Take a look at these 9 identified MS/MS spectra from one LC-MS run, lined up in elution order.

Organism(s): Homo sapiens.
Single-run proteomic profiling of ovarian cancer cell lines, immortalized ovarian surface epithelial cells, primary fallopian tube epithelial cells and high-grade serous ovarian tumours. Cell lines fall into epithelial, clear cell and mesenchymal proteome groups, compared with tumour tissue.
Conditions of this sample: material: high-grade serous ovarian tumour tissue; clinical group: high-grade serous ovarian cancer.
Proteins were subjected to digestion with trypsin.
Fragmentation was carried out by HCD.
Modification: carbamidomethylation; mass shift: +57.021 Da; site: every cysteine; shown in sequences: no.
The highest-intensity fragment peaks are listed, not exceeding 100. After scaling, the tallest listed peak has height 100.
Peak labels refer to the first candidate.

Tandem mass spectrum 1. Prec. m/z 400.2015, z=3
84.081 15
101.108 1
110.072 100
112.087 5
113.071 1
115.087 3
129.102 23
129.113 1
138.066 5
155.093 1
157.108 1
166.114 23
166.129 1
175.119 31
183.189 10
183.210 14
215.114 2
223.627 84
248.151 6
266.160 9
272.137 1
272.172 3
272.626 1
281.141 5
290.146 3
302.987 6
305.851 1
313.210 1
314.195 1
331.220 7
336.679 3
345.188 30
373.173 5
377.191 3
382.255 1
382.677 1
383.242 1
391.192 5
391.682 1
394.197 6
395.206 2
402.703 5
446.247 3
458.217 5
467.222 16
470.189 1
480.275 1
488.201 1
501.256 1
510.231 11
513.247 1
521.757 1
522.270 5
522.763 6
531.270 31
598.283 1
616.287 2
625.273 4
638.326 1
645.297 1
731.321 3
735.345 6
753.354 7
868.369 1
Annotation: imm. H 110.07, y3^2 223.63, y1 175.12, y8^2 531.27, y5^2 345.19, y2^2 166.11, y7^2 467.22, imm. K-17 84.08, b4 510.23, b2 266.16, b6 753.35, y2 331.22, precursor-18^3 394.20, b2-18 248.15, b6-18 735.35, y8-18^2 522.27, imm. R-17 112.09, y4^2 281.14, int. KED 373.17, y6^2 402.70, y7-18^2 458.22, b3-18 377.19, y5-17^2 336.68, y3 446.25, b3 395.21, y3-17^2 215.11, y1-18 157.11, y2-18 313.21, imm. R 129.11, b5 638.33, int. EDKD 488.20, y2-17 314.20, y4-17^2 272.63, y4-18^2 272.14, imm. K 101.11
Plausible peptides:
* HKEDKDDRR - 99%
Calculated mass: 1197.5850 Da; Precursor mass error: -2.0 ppm; Bond coverage: 8 of 8; Residues the ladder does not order: none

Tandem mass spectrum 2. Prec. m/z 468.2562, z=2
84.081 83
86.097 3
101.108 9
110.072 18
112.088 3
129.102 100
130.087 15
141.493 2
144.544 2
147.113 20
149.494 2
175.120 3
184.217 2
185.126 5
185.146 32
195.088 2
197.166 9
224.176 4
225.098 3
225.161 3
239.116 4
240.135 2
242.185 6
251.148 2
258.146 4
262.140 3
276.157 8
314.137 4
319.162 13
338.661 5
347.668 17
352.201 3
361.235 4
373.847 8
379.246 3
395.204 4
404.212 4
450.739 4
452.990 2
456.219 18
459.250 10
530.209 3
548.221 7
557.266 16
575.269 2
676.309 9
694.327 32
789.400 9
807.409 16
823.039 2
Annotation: y1-18 129.10, imm. K-17 84.08, y6 694.33, y1 147.11, imm. H 110.07, y4 456.22, y6^2 347.67, y5 557.27, y7 807.41, y1-17 130.09, y3 319.16, precursor-18^2 459.25, y6-18 676.31, a1 101.11, b7 789.40, b2 242.19, y6-18^2 338.66, b7^2 395.20, int. HT 239.12, b2-18 224.18, b3-18 361.24, y7^2 404.21, y2 262.14, b2-17 225.16, b3 379.25, imm. L/I 86.10, int. LH 251.15, int. HG 195.09
Plausible peptides:
* KLHTHGDK - 99%
Calculated mass: 934.4985 Da; Precursor mass error: -0.7 ppm; Bond coverage: 7 of 7; Residues the ladder does not order: none

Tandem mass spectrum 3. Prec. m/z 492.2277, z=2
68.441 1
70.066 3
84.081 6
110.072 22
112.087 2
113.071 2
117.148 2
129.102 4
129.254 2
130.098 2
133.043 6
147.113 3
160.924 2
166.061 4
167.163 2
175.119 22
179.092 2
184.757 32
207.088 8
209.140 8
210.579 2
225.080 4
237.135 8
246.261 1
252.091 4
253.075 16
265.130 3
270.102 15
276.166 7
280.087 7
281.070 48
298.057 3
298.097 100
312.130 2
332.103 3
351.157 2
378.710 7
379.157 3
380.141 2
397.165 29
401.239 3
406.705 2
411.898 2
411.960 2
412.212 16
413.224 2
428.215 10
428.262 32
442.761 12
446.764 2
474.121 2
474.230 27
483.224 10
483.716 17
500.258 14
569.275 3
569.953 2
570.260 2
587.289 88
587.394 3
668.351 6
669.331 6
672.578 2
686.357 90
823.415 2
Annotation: b2 298.10, y6 686.36, y5 587.29, b3 397.17, y1 175.12, imm. H 110.07, precursor-17^2 483.72, y7^2 412.21, a2 270.10, y4 500.26, precursor-18^2 483.22, int. HV 237.14, int. HV-28 209.14, b2-18 280.09, y2 276.17, a1 133.04, y6-18 668.35, y6-17 669.33, y5-18 569.28, b3-18 379.16, imm. R-17 112.09, y7 823.42, y3 413.22, y5-17 570.26, int. SSH 312.13
Plausible peptides:
* CHVSSHTR - 99%
Calculated mass: 982.4403 Da; Precursor mass error: +0.6 ppm; Bond coverage: 7 of 7; Residues the ladder does not order: none

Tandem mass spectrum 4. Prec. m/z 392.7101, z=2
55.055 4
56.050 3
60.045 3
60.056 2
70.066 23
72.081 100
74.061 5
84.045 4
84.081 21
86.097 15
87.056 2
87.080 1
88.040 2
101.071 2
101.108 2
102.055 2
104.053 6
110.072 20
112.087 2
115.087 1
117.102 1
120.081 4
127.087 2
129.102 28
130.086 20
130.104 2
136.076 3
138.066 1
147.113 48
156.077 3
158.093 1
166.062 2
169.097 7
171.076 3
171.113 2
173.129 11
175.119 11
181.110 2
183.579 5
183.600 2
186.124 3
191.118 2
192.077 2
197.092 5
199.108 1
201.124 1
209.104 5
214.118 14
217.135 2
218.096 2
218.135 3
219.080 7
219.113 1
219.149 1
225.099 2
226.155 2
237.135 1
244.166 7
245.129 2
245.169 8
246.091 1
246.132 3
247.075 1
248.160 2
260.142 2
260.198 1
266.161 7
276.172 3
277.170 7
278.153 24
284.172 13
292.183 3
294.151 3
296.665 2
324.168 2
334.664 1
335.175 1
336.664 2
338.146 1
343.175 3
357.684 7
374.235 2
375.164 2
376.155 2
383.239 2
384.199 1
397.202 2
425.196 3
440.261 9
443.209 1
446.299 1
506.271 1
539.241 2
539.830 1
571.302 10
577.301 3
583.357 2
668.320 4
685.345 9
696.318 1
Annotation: imm. V 72.08, y1 147.11, y1-18 129.10, imm. K-17 84.08, imm. H 110.07, y1-17 130.09, b2 214.12, y2 284.17, y5 571.30, y6 685.35, y4 440.26, y2-18 266.16, imm. M 104.05, b2-17 197.09, y6-17 668.32, a2 186.12, int. MGVH 425.20, y6^2 343.18, imm. K 101.11, imm. N 87.06, y1-18+i 130.10, y3 383.24, int. NM-28 218.10, precursor-17^2 384.20, int. VH 237.14, y6-17^2 334.66, int. NM 246.09
Plausible peptides:
* VNMGVHK - 99%
Calculated mass: 783.4061 Da; Precursor mass error: -0.6 ppm; Bond coverage: 6 of 6; Residues the ladder does not order: none

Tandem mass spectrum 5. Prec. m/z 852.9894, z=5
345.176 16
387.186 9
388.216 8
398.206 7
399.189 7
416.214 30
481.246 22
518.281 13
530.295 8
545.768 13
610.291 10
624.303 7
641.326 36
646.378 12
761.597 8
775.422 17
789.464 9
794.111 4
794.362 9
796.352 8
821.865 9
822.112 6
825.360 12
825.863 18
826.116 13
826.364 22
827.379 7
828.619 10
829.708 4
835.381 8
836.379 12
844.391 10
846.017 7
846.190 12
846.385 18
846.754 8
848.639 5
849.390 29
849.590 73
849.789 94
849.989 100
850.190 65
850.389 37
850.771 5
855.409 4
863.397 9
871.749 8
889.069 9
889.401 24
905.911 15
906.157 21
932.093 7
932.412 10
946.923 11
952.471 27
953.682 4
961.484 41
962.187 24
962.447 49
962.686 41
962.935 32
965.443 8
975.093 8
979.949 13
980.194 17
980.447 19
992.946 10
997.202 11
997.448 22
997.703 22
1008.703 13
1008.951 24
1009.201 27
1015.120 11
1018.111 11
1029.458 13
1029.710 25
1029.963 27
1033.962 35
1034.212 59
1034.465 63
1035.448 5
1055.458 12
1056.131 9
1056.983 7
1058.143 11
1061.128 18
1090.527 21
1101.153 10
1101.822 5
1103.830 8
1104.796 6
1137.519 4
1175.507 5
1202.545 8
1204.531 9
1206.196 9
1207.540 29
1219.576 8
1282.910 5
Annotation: precursor-17^5+2i 849.99, precursor-17^5+i 849.79, precursor-17^5 849.59, precursor-17^5+3i 850.19, y8 961.48, b6 641.33, b4 416.21, y30^3 1207.54, precursor-18^5 849.39, b9 952.47, y15^2 889.40, y8^2 481.25, y14^2+2i 826.36, y9 1090.53, y26^3 1061.13, y14^2+i 825.86, y6 775.42, b3 345.18, y4 518.28, y9^2 545.77, y14^2 825.36, b8-17 836.38, y5 646.38, y16^2 946.92, y25^3 1018.11, y10^2 610.29, y22^3 889.07, y20^2 1204.53, y3-18 387.19, b15^2 863.40, y10-17 1202.55, y6^2 388.22, y10 1219.58, y27^3 1103.83, y24^3 975.09, b6-17 624.30, b4-17 399.19, y23^3 932.09, b4-18 398.21
Plausible peptides:
* KTDAPQPDVKEEEEEKEEEKDKGDEEEEGEEKLEEK - 99%
Calculated mass: 4259.9089 Da; Precursor mass error: +0.4 ppm; Bond coverage: 20 of 35; Residues the ladder does not order: K1-D3, P5-Q6, P7-V9, E17-K20, G23-E26, G29-E30, L33-K36

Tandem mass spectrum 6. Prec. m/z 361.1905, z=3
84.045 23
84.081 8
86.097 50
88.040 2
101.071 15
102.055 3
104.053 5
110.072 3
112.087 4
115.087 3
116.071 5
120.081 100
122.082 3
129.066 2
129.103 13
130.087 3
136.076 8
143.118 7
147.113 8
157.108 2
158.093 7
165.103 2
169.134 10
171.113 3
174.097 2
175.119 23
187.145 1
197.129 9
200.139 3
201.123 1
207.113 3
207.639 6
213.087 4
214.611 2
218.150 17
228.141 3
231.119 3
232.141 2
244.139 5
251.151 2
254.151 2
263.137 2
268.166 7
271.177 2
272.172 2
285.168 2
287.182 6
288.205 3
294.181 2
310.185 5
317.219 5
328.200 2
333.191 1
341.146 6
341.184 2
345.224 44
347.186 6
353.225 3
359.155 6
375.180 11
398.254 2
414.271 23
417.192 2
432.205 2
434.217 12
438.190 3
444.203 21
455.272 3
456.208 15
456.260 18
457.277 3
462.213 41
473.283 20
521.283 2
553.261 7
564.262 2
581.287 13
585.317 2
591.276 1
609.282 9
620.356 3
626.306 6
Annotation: imm. F 120.08, imm. L/I 86.10, y3 345.22, b4 462.21, imm. Q-17 84.05, y1 175.12, b4-18 444.20, y4 473.28, y4-17 456.26, imm. Q 101.07, a5 581.29, a4 434.22, b3 375.18, b5 609.28, int. GI-28 143.12, y1-17 158.09, a3 347.19, imm. M 104.05, b2 244.14, imm. R-17 112.09, int. GI 171.11, y2 288.21, y4-18 455.27, y5 620.36, y3-17 328.20, y1-18 157.11, y2-17 271.18, b5-18 591.28
Plausible peptides:
* RSMSFQGIR - 99%
Calculated mass: 1080.5498 Da; Precursor mass error: -0.2 ppm; Bond coverage: 7 of 8; Residues the ladder does not order: R1-S2

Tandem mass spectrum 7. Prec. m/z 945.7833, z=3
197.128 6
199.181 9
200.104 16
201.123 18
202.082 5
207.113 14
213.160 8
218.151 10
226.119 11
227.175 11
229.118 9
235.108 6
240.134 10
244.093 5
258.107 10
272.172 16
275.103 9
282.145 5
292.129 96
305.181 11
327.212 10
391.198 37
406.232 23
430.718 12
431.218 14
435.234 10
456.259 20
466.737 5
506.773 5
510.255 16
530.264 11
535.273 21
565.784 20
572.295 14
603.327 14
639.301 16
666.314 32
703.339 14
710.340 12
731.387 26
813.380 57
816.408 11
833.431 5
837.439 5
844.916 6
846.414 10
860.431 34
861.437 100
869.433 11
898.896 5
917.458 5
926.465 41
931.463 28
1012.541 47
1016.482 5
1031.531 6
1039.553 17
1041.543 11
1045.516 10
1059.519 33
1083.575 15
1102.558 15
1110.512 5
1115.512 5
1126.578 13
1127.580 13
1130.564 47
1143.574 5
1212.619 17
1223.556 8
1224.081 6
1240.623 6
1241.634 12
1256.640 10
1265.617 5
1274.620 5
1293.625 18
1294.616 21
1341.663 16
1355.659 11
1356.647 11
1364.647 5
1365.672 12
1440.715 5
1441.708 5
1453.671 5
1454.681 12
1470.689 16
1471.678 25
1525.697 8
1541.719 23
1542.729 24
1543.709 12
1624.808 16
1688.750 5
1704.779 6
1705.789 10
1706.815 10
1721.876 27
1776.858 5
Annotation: b7+i 861.44, y7 813.38, b10 1130.56, y8 926.47, b7 860.43, b9 1059.52, y6 666.31, b8 931.46, b6 731.39, y14+i 1542.73, y14 1541.72, y4 406.23, y5 535.27, b4 456.26, b10^2 565.78, y2-17 201.12, b11 1293.63, y9 1039.55, y13 1470.69, b7^2+i 431.22, b5 603.33, y10+i 1127.58, y10 1126.58, y13-17+i 1454.68, y11+i 1241.63, b7^2 430.72, y12 1355.66, b9^2 530.26, y3 305.18, y15+i 1705.79, b3 327.21, y2 218.15, y11 1240.62, y15 1704.78, a9 1031.53, b12 1364.65, y13-17 1453.67
Plausible peptides:
* RAVEFQEAQAYADDNSLLFMETSAK via the M+1 peak - 90%
Calculated mass: 2833.3229 Da; Bond coverage: 21 of 24; Residues the ladder does not order: R1-V3, A24-K25

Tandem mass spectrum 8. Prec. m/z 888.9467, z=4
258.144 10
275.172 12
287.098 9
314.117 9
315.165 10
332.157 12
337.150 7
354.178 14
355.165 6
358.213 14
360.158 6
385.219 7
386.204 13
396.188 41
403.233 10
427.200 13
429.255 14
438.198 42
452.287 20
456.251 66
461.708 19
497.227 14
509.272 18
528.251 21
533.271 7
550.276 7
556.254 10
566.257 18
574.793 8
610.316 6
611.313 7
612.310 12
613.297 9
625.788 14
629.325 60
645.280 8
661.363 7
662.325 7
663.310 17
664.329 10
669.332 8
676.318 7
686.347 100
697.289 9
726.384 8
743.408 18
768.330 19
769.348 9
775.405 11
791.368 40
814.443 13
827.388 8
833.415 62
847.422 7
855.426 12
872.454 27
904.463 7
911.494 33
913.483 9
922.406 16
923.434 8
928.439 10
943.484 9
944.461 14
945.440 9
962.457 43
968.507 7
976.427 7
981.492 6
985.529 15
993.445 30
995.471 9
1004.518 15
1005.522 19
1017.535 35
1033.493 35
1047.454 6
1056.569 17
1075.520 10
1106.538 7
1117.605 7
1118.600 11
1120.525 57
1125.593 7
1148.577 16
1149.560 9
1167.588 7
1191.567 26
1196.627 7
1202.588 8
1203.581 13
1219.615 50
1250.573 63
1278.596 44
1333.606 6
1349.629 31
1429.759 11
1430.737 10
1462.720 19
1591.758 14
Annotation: y6 686.35, y7 833.42, y5 629.33, y10 1120.53, b11 1219.62, y12 1278.60, y8 962.46, int. PQPD 438.20, y9 1033.49, b9 1017.54, y13 1349.63, b8-17 872.45, y11 1191.57, b4 452.29, y14 1462.72, int. PDPQQ 566.26, b7-18 743.41, int. PQPDPQ 663.31, b10 1148.58, int. PIF 358.21, int. PQQ 354.18, y15 1591.76, y3-17 386.20, y2 275.17, b13 1429.76, y2-17 258.14, y5^2 315.17, y3 403.23, int. PQQMA 556.25, b11-17 1202.59, y3-18 385.22, y5-18 611.31, y22^2 1167.59
Plausible peptides:
* LLPQPDPQQMAPIFASNLELASASAEFGPEQQK - 99%
Calculated mass: 3551.7606 Da; Precursor mass error: -0.8 ppm; Bond coverage: 18 of 32; Residues the ladder does not order: L1-Q4, P5-Q9, P12-I13, F14-L18, P29-E30, Q32-K33
Looks chimeric with: MDLADLLTQNPELFR, 2+, precursor 888.45. Ions: b3 360.16, y5 661.36, y6 775.41, y8 1004.52, y9 1117.61

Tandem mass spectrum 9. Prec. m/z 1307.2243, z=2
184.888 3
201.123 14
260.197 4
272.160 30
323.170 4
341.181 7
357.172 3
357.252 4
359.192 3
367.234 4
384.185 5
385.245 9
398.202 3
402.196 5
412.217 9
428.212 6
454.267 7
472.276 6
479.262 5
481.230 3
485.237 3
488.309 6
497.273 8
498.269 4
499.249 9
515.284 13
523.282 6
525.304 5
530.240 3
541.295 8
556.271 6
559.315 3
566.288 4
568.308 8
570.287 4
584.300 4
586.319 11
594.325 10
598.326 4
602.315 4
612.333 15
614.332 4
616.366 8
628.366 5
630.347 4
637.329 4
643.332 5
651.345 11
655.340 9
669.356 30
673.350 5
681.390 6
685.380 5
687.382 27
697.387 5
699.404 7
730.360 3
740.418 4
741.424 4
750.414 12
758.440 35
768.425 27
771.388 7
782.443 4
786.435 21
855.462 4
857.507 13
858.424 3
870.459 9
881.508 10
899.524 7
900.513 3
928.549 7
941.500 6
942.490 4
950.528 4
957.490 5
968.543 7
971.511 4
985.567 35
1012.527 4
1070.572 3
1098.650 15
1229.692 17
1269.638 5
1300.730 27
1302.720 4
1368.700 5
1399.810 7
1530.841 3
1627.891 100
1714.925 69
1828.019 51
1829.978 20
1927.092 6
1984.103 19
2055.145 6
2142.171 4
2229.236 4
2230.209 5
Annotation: y16 1627.89, y17 1714.93, y18 1828.02, y10 985.57, y7 758.44, b3 272.16, b8-18 669.36, b9-18 768.43, y13 1300.73, b9 786.44, y20 1984.10, y12 1229.69, y11 1098.65, b7-18 612.33, b2 201.12, y8 857.51, b10-18 881.51, b4 385.25, b6-18 541.30, y5 616.37, b11-18 968.54, b10 899.52, y9 928.55, y14 1399.81, b5-18 454.27, b5 472.28, y19 1927.09, y4 488.31, int. AQEV 428.21, y21 2055.15, int. PMVAML 643.33, b7 630.35, y22 2142.17, b4-18 367.23, a4 357.25, y2 260.20, b6 559.32, int. ALSS 359.19, y15 1530.84
Plausible peptides:
* TVALSSAGVLSPMVAMLGAVAAQEVLK - 99%
Calculated mass: 2612.4281 Da; Precursor mass error: +2.3 ppm; Bond coverage: 22 of 26; Residues the ladder does not order: T1-V2, E24-V25, L26-K27